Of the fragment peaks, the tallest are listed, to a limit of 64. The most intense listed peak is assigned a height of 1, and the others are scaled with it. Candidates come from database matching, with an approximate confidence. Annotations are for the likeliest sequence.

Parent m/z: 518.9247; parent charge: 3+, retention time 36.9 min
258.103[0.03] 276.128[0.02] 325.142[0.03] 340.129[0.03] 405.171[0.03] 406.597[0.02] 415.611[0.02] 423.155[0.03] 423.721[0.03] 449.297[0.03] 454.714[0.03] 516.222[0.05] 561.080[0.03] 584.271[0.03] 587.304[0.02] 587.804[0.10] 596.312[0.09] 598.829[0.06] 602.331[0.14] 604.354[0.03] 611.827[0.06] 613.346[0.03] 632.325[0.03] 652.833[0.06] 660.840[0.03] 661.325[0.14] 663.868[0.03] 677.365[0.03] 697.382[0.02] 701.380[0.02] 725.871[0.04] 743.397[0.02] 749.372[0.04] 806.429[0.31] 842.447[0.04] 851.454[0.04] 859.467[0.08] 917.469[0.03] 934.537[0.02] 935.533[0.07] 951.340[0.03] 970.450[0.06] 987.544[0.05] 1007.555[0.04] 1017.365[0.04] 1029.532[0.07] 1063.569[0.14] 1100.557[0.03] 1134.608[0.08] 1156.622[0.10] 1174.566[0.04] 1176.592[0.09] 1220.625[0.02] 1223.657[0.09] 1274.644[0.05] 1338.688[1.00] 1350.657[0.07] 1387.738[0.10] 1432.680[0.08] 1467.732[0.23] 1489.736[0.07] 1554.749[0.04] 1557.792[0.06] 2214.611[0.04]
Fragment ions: 602.331: y4; 806.429: y6 +GF; 934.537: y7 +K; 1063.569: y8 +E; 596.312: y9++ +Q; 1338.688: y10 +F; 1467.732: y11 +E; 749.372: b6; 611.827: b10++; 1350.657: b11 +Q; 917.469: y7-NH3; 1174.566: y9-NH3; 587.304: y9-H2O++; 587.804: y9-NH3++; 660.840: y10-H2O++; 661.325: y10-NH3++; 725.871: y11-NH3++; 1554.749: precursor; 258.103: int(QE); 405.171: int(EFQ)
Suggested sequence: SEFQEKGFRIQW (confidence 99%)
PTMs: none
Molecular formula: C72H103N19O20
Monoisotopic mass: 1553.7627 Da
Error: -6.7 ppm
Share of listed intensity explained: 56%
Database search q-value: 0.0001
Protein match: R3H and coiled-coil domain-containing protein 1 (R3HCC1, Q9Y3T6)
Location: 339-350
Organism: Homo sapiens
Measured neutral mass: 1553.752 Da

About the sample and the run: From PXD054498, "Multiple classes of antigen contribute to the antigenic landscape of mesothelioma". This one is from Homo sapiens. Recorded for this sample: material: pleural effusion cells; clinical group: epithelioid malignant pleural mesothelioma; extract: HLA class I peptides (W6/32 immunoprecipitation). Prep note: protease digestion skipped. Spectra from Bruker Daltonics timsTOF series.